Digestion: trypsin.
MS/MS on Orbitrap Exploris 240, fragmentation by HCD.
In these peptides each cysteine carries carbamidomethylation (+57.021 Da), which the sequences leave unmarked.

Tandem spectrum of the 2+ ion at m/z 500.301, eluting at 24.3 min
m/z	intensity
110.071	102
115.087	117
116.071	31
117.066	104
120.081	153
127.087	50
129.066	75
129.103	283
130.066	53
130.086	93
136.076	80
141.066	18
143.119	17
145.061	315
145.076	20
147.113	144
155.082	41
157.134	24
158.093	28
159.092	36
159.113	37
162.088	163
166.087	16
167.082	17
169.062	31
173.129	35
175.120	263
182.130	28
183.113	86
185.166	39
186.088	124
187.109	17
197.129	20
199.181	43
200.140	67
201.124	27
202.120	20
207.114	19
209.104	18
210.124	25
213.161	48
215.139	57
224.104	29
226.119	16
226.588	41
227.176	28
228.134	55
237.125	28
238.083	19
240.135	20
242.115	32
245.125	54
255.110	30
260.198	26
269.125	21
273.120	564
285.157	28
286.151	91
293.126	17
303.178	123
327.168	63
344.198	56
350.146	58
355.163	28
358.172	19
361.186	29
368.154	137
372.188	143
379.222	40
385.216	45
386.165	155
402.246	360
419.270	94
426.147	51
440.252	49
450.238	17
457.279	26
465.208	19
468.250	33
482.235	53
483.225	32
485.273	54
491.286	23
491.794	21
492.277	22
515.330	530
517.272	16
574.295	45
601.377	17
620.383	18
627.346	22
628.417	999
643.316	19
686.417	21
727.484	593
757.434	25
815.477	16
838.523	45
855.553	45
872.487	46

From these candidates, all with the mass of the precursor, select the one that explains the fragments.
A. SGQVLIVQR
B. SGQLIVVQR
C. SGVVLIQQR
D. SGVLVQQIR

Select A (SGQVLIVQR).

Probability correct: 99%
Peak labels:
a_2 117.066
b_2 145.061
y_1-NH3 158.093
y_1 175.120
int. VL-CO 185.166
int. GQ 186.088
int. LI-CO 199.181
int. QV-CO 200.140
int. VL 213.161
int. LI 227.176
int. QV 228.134
a_3 245.125
b_3-H2O 255.110
b_3 273.120
int. GQV 285.157
y_2-NH3 286.151
y_2 303.178
b_4-NH3 355.163
b_4 372.188
y_3-NH3 385.216
y_3 402.246
a_5 457.279
b_5-NH3 468.250
b_5 485.273
p-NH3++ 491.794
y_4 515.330
y_5 628.417
y_6 727.484
y_7-NH3 838.523